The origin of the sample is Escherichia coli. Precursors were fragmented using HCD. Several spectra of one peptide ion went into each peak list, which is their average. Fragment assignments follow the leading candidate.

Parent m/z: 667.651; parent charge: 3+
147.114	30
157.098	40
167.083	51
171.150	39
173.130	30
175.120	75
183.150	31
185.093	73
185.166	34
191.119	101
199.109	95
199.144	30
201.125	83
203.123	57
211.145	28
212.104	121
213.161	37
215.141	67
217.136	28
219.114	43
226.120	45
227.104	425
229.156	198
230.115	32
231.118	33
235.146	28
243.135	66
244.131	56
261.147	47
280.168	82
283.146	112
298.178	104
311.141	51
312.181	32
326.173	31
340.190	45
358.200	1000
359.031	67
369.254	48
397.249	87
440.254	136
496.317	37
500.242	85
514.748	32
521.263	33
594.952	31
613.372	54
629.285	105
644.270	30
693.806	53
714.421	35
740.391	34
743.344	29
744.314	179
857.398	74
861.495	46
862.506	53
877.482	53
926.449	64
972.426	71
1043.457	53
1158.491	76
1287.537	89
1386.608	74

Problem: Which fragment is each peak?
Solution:
m/z 175.120: y1
m/z 312.181: y2
m/z 500.242: y4
m/z 629.285: y5
m/z 744.314: y6
m/z 857.398: y7
m/z 972.426: y8
m/z 1043.457: y9
m/z 1158.491: y10
m/z 1287.537: y11
m/z 644.270: y11^2+
m/z 1386.608: y12
m/z 693.806: y12^2+
m/z 743.344: y13^2+
m/z 594.952: y16^3+
m/z 219.114: b2
m/z 714.421: b7
m/z 191.119: a2
m/z 280.168: internal PSL-18
m/z 298.178: internal PSL
m/z 397.249: internal PSLV
m/z 496.317: internal PSLVV

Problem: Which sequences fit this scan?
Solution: FAPSLVVEDADIDEGMHR
Conf.: 99%